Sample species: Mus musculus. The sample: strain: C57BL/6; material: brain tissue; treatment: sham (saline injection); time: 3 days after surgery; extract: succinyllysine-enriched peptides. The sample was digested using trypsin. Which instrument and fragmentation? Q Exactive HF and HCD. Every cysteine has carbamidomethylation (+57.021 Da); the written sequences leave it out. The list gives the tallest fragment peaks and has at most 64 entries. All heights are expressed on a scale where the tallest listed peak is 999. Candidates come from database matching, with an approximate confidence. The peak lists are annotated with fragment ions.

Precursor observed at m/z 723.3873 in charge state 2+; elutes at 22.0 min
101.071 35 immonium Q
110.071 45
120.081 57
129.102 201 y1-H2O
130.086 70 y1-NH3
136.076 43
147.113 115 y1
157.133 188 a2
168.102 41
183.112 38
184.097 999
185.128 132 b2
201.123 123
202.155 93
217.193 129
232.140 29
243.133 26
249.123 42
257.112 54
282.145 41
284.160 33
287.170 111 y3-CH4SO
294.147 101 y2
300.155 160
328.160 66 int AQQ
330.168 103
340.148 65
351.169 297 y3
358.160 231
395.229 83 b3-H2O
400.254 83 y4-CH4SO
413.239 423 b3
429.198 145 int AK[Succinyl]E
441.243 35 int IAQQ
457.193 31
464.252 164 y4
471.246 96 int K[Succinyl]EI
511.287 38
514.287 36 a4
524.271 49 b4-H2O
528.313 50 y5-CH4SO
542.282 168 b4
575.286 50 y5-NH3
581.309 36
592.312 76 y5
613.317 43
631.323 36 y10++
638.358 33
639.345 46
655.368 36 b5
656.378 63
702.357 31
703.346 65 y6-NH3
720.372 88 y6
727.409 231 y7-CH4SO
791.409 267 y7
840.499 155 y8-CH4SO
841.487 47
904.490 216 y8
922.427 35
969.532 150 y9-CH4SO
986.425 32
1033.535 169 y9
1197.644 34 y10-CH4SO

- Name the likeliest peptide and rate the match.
  LAK[Succinyl]EIAQQLGM[Oxidation]K, 0.99

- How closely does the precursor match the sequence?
  Expected m/z 723.3871; deviation +0.3 ppm.